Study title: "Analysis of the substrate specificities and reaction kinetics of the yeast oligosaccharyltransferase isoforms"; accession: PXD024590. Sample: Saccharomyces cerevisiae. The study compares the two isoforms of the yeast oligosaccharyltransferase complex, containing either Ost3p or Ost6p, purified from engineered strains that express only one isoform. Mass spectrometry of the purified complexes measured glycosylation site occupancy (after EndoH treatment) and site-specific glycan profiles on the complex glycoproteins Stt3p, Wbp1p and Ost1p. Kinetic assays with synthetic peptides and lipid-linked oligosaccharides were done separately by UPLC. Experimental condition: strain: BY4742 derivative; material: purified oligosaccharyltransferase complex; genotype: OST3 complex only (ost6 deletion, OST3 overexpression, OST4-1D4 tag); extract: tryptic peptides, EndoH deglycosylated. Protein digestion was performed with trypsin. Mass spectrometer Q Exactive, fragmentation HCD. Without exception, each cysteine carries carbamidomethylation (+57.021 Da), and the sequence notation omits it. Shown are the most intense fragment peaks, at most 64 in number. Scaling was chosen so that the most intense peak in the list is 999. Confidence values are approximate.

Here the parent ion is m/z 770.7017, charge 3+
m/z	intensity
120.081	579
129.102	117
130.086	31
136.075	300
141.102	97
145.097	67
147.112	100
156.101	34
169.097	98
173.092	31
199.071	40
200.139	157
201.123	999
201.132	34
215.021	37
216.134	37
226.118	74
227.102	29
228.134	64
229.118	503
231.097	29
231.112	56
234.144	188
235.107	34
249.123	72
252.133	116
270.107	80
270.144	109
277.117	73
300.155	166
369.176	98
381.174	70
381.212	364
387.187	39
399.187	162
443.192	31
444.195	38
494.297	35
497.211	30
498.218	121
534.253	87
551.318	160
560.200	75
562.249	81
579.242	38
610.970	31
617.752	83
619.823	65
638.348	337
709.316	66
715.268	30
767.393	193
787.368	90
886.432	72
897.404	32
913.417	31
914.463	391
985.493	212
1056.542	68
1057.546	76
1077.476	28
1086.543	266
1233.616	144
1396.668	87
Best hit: N[+0.9840]IASEPATEYFTAFESGIFSK [near certain, 98%]
Mods: deamidation on N1 | Chemical formula: C106H152N22O36 | Precursor error: +4.0 ppm | Share of listed intensity explained: 82% | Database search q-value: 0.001 | Order taken from the database: N1-I2, E5-E9
Labelled peaks:
120.081	immonium F
129.102	y1-H2O
130.086	y1-NH3
136.075	immonium Y
141.102	int. PA-CO
145.097	int. AT-CO
147.112	y1
169.097	int. PA
173.092	int. AT
201.123	a2
216.134	y2-H2O
227.102	int. EP
229.118	b2
231.097	int. TE
231.112	int. FT-H2O
234.144	y2
235.107	int. FS
249.123	int. FT
252.133	int. PAT-H2O
270.144	int. PAT
277.117	int. FE
300.155	b3
369.176	b4-H2O
381.212	y3
387.187	b4
399.187	int. EPAT
494.297	y4
498.218	b5-H2O
551.318	y5
562.249	int. PATEY
638.348	y6
709.316	int. PATEYF
767.393	y7
914.463	y8
985.493	y9
1077.476	b10
1086.543	y10
1233.616	y11
1396.668	y12